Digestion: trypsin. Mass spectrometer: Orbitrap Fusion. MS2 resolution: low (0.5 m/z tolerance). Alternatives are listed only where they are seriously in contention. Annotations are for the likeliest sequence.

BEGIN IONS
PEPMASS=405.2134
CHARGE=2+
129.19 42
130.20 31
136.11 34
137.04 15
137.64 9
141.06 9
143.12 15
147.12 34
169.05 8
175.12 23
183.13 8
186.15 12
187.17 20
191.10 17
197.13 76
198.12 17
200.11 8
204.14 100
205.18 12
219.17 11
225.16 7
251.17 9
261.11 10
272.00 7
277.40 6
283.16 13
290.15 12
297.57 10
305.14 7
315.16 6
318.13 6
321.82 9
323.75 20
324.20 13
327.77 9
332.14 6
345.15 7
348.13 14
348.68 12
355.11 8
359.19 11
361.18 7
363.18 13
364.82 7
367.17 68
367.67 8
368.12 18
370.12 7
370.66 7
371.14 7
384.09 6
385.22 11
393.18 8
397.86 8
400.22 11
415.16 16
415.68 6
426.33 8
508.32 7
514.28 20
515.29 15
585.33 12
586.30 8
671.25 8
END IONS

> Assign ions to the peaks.
147.12 = y(1) +K, 204.14 = y(2) +G, 367.17 = y(3) +Y, 514.28 = y(4) +F, 585.33 = y(5) +A, 225.16 = b(2) +[Gln->pyro-Glu]-QI, 129.19 = y(1)-H2O, 186.15 = y(2)-H2O, 197.13 = a(2), 136.11 = Y immonium

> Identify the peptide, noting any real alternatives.
[Gln->pyro-Glu]-QIAFYGK
Conf.: 99%